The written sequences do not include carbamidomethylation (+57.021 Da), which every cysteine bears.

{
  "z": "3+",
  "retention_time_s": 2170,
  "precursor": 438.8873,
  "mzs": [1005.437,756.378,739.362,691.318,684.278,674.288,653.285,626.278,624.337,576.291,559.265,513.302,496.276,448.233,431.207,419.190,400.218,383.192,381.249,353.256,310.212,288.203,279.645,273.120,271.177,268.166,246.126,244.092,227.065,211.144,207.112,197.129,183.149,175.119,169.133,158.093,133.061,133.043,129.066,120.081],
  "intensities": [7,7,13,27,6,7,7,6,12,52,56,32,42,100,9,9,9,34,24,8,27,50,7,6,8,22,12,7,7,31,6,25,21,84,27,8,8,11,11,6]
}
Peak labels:
175.12: y1
288.20: y2
448.23: y3
576.29: y4
691.32: y5
1005.44: y8
211.14: b2
310.21: b3
381.25: b4
496.28: b5
624.34: b6
739.36: b7
158.09: y1-NH3
271.18: y2-NH3
431.21: y3-NH3
559.27: y4-NH3
674.29: y5-NH3
183.15: a2
353.26: a4
169.13: internal PV-CO
197.13: internal PV
244.09: internal DQ
268.17: internal PVA
383.19: internal PVAD
626.28: internal PVADQD
133.04: imm(C(cam))
Interpretation: LPVADQDQCIR
P(correct): 98%
Alternative assignments: none found
Elemental formula: C54H91N17O19S; Monoisotopic mass: 1313.6398 Da; Mass error: +0.2 ppm; Cleavages seen: 9 of 10; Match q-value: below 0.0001; Protein: Haptoglobin (HP, P00738); Observed mass: 1313.640 Da; Order not shown by the fragments: L1-P2

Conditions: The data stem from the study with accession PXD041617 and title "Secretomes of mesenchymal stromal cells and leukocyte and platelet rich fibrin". The sample derives from Homo sapiens. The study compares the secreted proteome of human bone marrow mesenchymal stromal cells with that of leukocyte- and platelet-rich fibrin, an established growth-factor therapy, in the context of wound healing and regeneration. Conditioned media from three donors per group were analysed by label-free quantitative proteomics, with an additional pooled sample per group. The sample: material: L-PRF conditioned medium; extract: conditioned medium, 3 kDa ultrafiltration. The enzyme used for digestion was trypsin. Instrument: LTQ Orbitrap Elite, HCD.